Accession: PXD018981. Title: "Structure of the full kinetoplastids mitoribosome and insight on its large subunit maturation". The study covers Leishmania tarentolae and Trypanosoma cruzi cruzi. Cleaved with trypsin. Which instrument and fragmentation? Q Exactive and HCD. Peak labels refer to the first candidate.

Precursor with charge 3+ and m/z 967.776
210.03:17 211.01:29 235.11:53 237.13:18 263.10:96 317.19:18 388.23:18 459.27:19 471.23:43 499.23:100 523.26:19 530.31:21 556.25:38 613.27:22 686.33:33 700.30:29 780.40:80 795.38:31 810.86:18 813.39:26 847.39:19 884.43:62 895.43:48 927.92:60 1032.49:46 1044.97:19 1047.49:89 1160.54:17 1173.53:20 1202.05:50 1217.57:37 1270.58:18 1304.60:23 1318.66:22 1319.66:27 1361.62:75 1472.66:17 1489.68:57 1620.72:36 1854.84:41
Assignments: 235.11 a2, 237.13 internal VH, 263.10 b2, 317.19 y3, 388.23 y4, 459.27 y5, 471.23 a4, 499.23 b4, 530.31 y6, 556.25 b5, 613.27 b6, 700.30 b7, 780.40 y8, 795.38 b8-H2O, 810.86 y17(2+), 813.39 b8, 847.39 y26(3+), 884.43 b9, 895.43 y9, 927.92 y19(2+), 1032.49 y10, 1044.97 y21(2+), 1047.49 b10, 1160.54 y12, 1173.53 y24(2+), 1202.05 y25(2+), 1217.57 y13, 1270.58 y26(2+), 1304.60 y14, 1361.62 y15, 1472.66 y16-NH3, 1489.68 y16, 1620.72 y17, 1854.84 y19
Likeliest peptide: DFVHGGSIAYPHMQGSGGAHDSYAAAAAR - 99%
Modifications: none
Chemical formula: C125H181N39O40S
Calculated mass: 2900.3049 Da
Intensity explained: 90%
Bonds covered: 22 of 28
Protein: Uncharacterized protein (LtaPh_2719700, A0A640KKQ5)
Location: 144-172
Taxon: Leishmania tarentolae
Neutral mass: 2900.306 Da
Order not shown by the fragments: D1-F2, P11-H12, G18-A19, S22-Y23, A27-R29